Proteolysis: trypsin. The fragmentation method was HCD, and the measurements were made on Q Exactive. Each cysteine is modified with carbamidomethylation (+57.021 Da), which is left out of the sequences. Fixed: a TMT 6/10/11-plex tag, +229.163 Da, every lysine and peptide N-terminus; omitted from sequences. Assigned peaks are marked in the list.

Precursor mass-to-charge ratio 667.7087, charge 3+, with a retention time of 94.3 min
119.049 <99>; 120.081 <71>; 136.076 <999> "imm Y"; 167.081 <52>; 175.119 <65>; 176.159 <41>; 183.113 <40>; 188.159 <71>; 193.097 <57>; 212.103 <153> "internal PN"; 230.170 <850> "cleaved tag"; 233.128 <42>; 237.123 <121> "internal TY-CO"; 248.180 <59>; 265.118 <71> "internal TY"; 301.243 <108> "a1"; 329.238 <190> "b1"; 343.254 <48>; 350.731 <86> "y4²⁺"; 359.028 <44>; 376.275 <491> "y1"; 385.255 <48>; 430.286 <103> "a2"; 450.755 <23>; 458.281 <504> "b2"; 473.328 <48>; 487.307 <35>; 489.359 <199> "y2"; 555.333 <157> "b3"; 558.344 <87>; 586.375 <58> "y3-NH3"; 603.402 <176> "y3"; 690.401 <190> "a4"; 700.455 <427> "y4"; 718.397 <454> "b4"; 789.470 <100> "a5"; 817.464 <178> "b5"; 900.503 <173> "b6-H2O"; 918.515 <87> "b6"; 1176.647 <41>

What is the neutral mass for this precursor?
Applying (m/z − 1.00728) × 3 yields 2000.104 Da.

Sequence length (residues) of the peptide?
13 residues long.

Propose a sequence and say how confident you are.
VEPYVTYGYPNLK - secure

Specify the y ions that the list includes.
y1, y2, y3 and y4.